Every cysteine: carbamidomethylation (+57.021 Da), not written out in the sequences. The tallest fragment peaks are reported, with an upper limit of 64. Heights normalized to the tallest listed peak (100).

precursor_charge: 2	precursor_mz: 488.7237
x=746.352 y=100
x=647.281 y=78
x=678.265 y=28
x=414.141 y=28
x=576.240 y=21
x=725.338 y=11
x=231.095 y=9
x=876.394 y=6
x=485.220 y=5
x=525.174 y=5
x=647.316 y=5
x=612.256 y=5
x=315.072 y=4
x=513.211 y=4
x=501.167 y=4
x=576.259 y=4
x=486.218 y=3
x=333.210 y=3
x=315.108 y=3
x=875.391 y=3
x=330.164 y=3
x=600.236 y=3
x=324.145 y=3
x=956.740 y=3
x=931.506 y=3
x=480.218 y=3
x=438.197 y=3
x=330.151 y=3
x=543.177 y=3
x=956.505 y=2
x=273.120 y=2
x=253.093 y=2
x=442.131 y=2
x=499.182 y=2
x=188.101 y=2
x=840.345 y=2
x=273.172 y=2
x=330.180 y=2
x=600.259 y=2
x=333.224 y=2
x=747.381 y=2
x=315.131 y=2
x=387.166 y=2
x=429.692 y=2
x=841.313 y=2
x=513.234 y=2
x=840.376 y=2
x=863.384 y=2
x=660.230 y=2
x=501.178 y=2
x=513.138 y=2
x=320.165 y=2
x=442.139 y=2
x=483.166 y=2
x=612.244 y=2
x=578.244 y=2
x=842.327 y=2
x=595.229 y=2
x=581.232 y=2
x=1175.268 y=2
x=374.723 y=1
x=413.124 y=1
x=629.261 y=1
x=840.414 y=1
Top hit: TEVAY(ph)VSK [0.99]
Molecular formula: C40H66N9O17P
Calculated mass: 975.4314 Da
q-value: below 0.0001
Protein's organism: Homo sapiens
Peaks accounted for: 333.210 [y3] | 576.240 [y4] | 647.281 [y5] | 324.145 [y5²⁺] | 746.352 [y6] | 875.391 [y7] | 438.197 [y7²⁺] | 231.095 [b2] | 330.164 [b3] | 629.261 [y5-H2O] | 429.692 [y7-NH3²⁺] | 480.218 [precursor-NH3²⁺] | 315.072 [int AY(ph)] | 414.141 [int VAY(ph)] | 513.211 [int VAY(ph)V]

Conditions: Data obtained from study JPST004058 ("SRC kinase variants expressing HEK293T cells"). Species: Homo sapiens. Proteins were cut into peptides with trypsin.